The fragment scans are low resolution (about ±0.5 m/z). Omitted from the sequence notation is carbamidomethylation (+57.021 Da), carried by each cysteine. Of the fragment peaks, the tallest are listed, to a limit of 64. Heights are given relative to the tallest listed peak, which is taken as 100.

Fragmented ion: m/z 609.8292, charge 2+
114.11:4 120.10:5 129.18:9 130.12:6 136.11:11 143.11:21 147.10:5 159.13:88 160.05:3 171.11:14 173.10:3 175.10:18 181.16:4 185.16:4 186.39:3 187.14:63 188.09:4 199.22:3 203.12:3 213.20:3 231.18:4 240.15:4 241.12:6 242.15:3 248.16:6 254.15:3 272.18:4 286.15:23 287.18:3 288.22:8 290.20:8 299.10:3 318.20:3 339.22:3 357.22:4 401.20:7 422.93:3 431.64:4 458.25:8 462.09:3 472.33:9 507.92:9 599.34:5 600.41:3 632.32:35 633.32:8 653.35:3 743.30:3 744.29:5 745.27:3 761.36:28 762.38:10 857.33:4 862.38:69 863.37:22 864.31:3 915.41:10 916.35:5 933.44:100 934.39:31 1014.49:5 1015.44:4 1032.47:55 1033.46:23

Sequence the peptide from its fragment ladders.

The precursor appears at m/z 609.8292 with charge 2+; its neutral mass is 1217.644 Da.

y-ion series, C-terminus onward, starting at 19.018 (water plus a proton):
y1 175.10: +156.08 = R
y2 288.22: +113.12 = L/I
y3 401.20: +112.98 = L/I
y4 472.33: +71.13 = A
y5 632.32: +159.99 = C(+57.02)
y6 761.36: +129.04 = E
y7 862.38: +101.02 = T
y8 933.44: +71.06 = A
y9 1032.47: +99.03 = V
Beyond the last y ion, up to the whole peptide (MH+): 186.18 = possibly W, or A + D, or E + G, or S + V (order not shown)

In the b series, reading runs from the N-terminus and begins at a proton (1.007):
b 187.14: +186.13 = possibly W, or A + D, or E + G, or S + V (order not shown)
b 286.15: +99.01 = V
b 357.22: +71.07 = A
b 458.25: +101.03 = T

Putting the steps together: [186.13]VATECALLR. This is not a full sequence. Mass does not tell L from I, so L stands for either.

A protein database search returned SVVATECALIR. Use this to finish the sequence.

186.13 Da is SV, whose residues add up to 186.100.
The whole peptide comes to 1217.644 Da, against 1217.644 measured.

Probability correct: 99%
Fragment annotation: 159.13 (a2), 175.10 (y1), 187.14 (b2), 286.15 (b3), 288.22 (y2), 339.22 (b4-H2O), 357.22 (b4), 401.20 (y3), 458.25 (b5), 472.33 (y4), 507.92 (y9-H2O 2+), 632.32 (y5), 633.32 (y5 iso1), 743.30 (y6-H2O), 744.29 (y6-NH3), 761.36 (y6), 762.38 (y6 iso1), 862.38 (y7), 863.37 (y7 iso1), 915.41 (y8-H2O), 933.44 (y8), 934.39 (y8 iso1), 1014.49 (y9-H2O), 1032.47 (y9), 1033.46 (y9 iso1)